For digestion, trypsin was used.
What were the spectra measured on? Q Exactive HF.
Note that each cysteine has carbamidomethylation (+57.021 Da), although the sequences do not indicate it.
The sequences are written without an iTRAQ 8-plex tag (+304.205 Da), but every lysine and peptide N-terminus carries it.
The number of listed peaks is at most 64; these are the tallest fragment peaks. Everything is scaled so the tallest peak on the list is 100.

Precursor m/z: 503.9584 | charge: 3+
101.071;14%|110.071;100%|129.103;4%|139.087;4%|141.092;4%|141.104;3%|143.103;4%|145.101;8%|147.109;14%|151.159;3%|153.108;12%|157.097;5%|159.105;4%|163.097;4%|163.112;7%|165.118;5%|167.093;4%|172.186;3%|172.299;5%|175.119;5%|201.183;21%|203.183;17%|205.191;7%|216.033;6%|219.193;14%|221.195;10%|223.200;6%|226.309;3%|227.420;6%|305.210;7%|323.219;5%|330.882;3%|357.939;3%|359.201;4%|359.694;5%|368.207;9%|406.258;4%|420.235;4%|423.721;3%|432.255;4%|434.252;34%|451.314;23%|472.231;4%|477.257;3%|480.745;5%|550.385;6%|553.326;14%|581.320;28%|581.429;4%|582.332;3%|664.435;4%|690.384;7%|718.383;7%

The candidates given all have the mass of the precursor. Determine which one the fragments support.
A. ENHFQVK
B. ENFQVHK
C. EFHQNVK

C, namely EFHQNVK.

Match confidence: 0.98
Peak labels:
101.071 → Q immonium
110.071 → H immonium
305.210 → whole tag
359.694 → b3++
406.258 → a1
423.721 → b4++
434.252 → b1
451.314 → y1
472.231 → b5-NH3++
480.745 → b5++
550.385 → y2
553.326 → a2
581.320 → b2
664.435 → y3
690.384 → a3
718.383 → b3